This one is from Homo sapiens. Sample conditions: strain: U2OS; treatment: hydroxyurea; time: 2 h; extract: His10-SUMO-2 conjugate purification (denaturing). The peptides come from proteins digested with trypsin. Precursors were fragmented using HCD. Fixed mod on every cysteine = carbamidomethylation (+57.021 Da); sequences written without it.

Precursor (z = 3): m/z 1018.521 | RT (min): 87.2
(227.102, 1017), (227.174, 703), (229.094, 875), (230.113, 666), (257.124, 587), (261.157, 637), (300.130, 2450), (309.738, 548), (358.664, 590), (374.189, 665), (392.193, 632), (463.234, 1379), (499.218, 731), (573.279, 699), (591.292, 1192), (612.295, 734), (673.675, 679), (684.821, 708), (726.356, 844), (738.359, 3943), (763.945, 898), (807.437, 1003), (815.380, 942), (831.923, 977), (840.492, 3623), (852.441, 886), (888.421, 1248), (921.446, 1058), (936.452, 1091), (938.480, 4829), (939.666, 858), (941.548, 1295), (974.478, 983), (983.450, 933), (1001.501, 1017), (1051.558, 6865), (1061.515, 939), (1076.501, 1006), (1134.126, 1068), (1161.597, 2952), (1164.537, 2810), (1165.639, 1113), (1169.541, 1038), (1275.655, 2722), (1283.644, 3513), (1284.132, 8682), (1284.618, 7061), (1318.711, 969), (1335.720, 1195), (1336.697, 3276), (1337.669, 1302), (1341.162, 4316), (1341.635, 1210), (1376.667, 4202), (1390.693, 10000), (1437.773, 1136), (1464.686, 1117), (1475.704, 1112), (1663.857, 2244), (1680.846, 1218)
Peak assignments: 261.157 is y(2) +NK; 392.193 is y(3) +M; 463.234 is y(4) +A; 591.292 is y(5) +Q; 738.359 is y(6) +F; 938.480 is y(8) +SL; 1051.558 is y(9) +I; 1335.720 is y(12) +GNI; 831.923 is y(15)(2+) +PET; 227.174 is b(2) +LL; 840.492 is b(8); 941.548 is b(9) +T; 1275.655 is b(12) +GYN; 1390.693 is b(13) +D; 1001.501 is b(19)(2+); 921.446 is y(8)-NH3; 936.452 is b(18)-NH3(2+); 612.295 is int PETGNI
Sequences that fit:
  LLSAERAVTGYNDPETGNIISLFQAMNK isolated at M+1 [0.85]
Modifications: none
Molecular formula: C133H214N36O44S
Protein: Desmoplakin (DSP, P15924)